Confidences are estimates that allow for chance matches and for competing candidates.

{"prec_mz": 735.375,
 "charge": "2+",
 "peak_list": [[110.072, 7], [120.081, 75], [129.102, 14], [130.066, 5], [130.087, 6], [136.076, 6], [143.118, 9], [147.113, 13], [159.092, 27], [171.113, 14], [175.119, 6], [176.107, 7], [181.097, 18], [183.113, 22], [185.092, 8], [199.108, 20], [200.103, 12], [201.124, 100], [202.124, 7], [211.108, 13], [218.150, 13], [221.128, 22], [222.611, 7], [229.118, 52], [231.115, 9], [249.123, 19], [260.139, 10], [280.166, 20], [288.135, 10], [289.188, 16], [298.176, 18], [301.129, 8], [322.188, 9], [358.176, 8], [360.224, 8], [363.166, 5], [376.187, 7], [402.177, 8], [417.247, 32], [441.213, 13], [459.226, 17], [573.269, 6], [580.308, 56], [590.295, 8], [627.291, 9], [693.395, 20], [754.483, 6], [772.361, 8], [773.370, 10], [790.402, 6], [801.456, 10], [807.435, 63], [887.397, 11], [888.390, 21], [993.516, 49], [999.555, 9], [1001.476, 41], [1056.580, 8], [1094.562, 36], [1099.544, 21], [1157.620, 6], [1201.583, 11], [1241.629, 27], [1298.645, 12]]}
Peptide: EVFTWNIYGAAAK (99%)
Mods: none
Calculated mass: 1468.7351 Da
Intensity explained: 67%
Bond coverage: 11 of 12
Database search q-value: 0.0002
Source protein: Phosphatidylinositol transfer protein SFH5 (BJF96_g8047, A0A2J8BV69)
Protein positions: 206-218
Precursor neutral mass: 1468.735 Da
Order not shown by the fragments: E1-V2
Peaks accounted for:
120.081	immonium F
129.102	y1-H2O
130.087	y1-NH3
136.076	immonium Y
147.113	y1
159.092	immonium W
200.103	int GAA
201.124	a2
211.108	b2-H2O
218.150	y2
221.128	int FT-CO
229.118	b2
231.115	int FT-H2O
249.123	int FT
260.139	int TW-CO
288.135	int TW
289.188	y3
301.129	int WN
358.176	b3-H2O
360.224	y4
363.166	int YGAA
376.187	b3
402.177	int TWN
417.247	y5
459.226	b4-H2O
580.308	y6
693.395	y7
790.402	y8-NH3
807.435	y8
993.516	y9
1094.562	y10
1241.629	y11

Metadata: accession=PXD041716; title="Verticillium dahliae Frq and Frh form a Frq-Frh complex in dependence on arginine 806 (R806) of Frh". The analysed material came from Verticillium dahliae JR2. The sample: strain: JR2; material: mycelium; medium: simulated xylem medium; time: 2 days; extract: GFP pull-down eluate. Proteolysis was carried out with trypsin. Data acquired on Q Exactive HF. The software merged each recognised isotope cluster into one peak at charge 1.